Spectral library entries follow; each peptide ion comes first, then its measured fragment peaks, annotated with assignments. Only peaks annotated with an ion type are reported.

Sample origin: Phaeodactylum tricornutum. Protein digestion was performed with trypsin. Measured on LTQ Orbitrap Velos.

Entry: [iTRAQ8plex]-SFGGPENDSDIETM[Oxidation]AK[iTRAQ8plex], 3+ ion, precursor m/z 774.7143
(305.209, 25) intact tag
(341.145, 8) internal PEN
(385.721, 17) y4++
(392.242, 38) b1
(451.314, 72) y1
(456.172, 8) internal PEND
(522.351, 100) y2
(539.310, 22) b2
(576.268, 8) y13+++
(596.330, 18) b3
(605.393, 11) y3-CH4SO
(653.353, 54) b4
(669.387, 24) y3
(706.435, 21) y4-CH4SO
(770.434, 37) y4
(835.480, 16) y5-CH4SO
(879.447, 34) b6
(881.464, 10) y5-H2O
(899.476, 33) y5
(993.486, 14) b7
(1108.521, 13) b8
(1293.545, 9) b10-NH3
(1310.575, 91) b10
(1423.655, 10) b11
Confidence: very strong, 99%

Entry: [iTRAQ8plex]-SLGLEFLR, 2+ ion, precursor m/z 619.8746
(102.055, 11) imm E
(112.087, 12) imm R-NH3
(158.092, 22) y1-NH3
(175.119, 100) y1
(271.177, 19) y2-NH3
(288.203, 9) y2
(300.155, 15) internal GLE
(305.211, 19) intact tag
(392.243, 29) b1
(435.272, 26) y3
(505.329, 10) b2
(562.348, 29) b3
(564.315, 8) y4
(675.432, 21) b4
(734.420, 30) y6
(804.476, 28) b5
(847.504, 18) y7
Confidence: very strong, 99%

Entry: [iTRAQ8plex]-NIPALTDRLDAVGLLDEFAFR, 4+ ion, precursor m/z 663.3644
(175.119, 5) y1
(201.121, 3) internal LD-CO
(229.117, 4) internal LD
(245.077, 3) internal DE
(305.164, 2) y2-NH3
(305.210, 4) intact tag
(322.188, 4) y2
(358.162, 2) internal LDE
(393.224, 7) y3
(419.253, 18) b1
(504.339, 2) a2
(532.336, 18) b2
(540.294, 17) y4
(669.335, 21) y5
(700.423, 5) b4
(707.404, 12) b10++
(742.920, 36) b11++
(784.362, 57) y6
(792.453, 18) b12++
(811.432, 2) y14++
(820.966, 100) b13++
(877.507, 58) b14++
(897.445, 25) y7
(919.470, 3) y16++
(919.972, 4) y16++ isotope
(976.020, 3) y17++
(991.565, 8) b16++
(1011.545, 6) y18++
(1056.084, 8) b17++
(1060.059, 10) y19++
(1067.553, 9) y9
Confidence: very strong, 99%